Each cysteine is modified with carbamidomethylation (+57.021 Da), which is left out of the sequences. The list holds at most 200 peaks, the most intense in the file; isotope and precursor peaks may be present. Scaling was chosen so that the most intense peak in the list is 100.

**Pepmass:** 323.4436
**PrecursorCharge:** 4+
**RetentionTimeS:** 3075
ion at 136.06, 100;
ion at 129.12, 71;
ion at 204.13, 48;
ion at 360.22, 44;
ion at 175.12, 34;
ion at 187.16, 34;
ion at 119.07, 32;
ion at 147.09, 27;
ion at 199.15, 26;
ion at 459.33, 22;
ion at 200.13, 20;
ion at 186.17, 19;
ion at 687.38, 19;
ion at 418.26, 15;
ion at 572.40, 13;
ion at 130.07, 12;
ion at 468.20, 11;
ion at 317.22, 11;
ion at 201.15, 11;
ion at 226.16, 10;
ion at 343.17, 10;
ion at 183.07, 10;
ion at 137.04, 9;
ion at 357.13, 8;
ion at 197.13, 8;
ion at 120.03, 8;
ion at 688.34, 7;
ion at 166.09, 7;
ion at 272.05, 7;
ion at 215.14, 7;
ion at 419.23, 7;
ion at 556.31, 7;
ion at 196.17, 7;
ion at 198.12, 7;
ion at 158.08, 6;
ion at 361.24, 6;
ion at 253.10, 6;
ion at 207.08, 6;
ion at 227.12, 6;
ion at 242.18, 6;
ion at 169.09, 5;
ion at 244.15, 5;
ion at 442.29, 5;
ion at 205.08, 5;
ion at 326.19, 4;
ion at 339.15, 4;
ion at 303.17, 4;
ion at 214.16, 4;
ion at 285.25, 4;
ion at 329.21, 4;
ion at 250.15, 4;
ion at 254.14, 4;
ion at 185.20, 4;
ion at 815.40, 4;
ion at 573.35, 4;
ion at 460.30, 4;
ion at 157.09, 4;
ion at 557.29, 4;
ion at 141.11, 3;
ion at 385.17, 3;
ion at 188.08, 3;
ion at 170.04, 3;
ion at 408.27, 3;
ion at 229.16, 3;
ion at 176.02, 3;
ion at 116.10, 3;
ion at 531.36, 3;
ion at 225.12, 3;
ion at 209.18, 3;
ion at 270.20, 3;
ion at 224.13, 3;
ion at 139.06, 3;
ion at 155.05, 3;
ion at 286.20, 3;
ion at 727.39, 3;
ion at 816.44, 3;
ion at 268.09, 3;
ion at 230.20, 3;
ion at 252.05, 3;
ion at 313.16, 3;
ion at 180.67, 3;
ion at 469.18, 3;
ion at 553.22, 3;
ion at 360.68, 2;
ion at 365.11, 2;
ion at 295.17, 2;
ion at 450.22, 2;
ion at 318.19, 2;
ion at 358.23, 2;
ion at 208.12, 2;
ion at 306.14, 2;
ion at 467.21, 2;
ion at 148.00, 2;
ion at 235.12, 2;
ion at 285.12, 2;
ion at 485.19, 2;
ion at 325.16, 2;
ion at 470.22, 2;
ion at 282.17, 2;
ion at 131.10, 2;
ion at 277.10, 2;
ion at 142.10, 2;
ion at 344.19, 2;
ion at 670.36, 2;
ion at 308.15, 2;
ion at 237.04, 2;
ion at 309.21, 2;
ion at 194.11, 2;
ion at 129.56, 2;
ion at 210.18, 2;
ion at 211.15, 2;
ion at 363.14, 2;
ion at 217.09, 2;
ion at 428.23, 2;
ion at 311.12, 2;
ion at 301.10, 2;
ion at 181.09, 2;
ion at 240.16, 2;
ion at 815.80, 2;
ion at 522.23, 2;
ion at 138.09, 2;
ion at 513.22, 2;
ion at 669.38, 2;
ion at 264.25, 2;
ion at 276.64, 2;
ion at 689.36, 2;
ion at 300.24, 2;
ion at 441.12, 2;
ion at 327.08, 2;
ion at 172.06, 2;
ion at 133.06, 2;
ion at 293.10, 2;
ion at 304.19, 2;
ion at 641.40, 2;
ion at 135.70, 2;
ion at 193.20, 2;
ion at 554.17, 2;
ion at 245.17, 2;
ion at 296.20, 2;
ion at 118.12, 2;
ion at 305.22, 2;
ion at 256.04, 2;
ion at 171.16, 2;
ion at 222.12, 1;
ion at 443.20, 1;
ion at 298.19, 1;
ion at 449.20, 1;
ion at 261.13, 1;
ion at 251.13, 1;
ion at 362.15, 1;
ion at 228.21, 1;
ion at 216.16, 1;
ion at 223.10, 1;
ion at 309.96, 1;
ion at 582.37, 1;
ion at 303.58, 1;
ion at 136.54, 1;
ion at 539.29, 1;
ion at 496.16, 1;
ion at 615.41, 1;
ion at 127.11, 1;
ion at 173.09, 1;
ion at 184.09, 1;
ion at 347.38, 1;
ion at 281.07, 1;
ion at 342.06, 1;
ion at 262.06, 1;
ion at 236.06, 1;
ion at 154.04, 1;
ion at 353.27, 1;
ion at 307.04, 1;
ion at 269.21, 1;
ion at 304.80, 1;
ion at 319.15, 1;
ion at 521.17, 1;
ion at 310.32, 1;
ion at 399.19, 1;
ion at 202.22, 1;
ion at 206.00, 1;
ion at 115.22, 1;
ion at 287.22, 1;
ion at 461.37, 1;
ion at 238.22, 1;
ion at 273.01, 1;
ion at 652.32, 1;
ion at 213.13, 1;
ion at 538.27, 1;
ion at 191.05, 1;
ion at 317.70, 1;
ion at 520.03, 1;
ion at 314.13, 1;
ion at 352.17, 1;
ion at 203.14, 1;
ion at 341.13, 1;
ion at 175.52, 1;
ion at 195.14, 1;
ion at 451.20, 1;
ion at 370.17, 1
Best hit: YAQIKDIVGKR, probability 0.99
Theoretical neutral mass: 1289.7456 Da; Precursor mass error: -0.2 ppm; From protein: 5-methyltetrahydropteroyltriglutamate--homocysteine methyltransferase (metE, P25665); Taxon: Escherichia coli; Measured neutral mass: 1289.745 Da; Order taken from the database: Y1-A2, Q3-K5
Peak identities:
* 136.06 = Y immonium
* 175.12 = y1
* 207.08 = a2
* 235.12 = b2
* 303.17 = y2
* 343.17 = y3-17
* 360.22 = y3
* 459.33 = y4
* 460.30 = y4 M+1
* 572.40 = y5
* 573.35 = y5 M+1
* 687.38 = y6
* 688.34 = y6 M+1

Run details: The sample material stems from Escherichia coli. The sample: material: cells. Protease used: trypsin. What were the spectra measured on? Orbitrap Fusion Lumos. MS2 resolution: low (0.5 m/z tolerance).